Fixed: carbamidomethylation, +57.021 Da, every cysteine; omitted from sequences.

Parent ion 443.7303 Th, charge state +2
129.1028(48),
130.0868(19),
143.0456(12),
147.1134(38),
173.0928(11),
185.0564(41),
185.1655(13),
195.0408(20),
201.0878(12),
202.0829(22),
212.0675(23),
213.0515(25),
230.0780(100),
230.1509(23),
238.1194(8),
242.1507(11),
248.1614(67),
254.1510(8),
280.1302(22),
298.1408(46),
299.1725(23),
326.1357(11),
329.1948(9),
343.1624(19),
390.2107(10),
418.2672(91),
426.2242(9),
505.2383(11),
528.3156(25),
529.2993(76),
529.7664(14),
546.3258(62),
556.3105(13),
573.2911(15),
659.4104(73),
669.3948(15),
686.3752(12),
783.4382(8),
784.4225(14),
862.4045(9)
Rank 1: AELFGHGR
Certainty: strong
Other possibilities: none found
PTMs: none
Theoretical neutral mass: 885.4457 Da
Intensity explained: 5%
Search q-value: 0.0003
Protein: Centrosome-associated protein ALMS1 (ALMS1, Q8TCU4)
Protein positions: 2545-2552
Taxon: Homo sapiens
Precursor neutral mass: 885.446 Da
Order not shown by the fragments: A1-E2, G5-R8
Peak annotations: 573.2911 is y5; 201.0878 is b2; 686.3752 is y6; 173.0928 is a2; 426.2242 is y4

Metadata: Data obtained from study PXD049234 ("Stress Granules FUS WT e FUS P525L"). The sample comes from Homo sapiens. The study characterises the protein content of stress granules in a neural human cell model carrying wild-type FUS or the ALS-linked FUS P525L mutant. Stress granules induced by arsenite were immunoprecipitated through GFP-tagged G3BP1, with beads-only controls, in triplicate. Sample details: material: stress granule immunoprecipitate; genotype: FUS wild type; treatment: anti-GFP pull-down (GFP-G3BP1); stress: sodium arsenite 0.5 mM. Proteolytic enzyme: trypsin. Mass spectrometer Orbitrap Exploris 480, fragmentation HCD.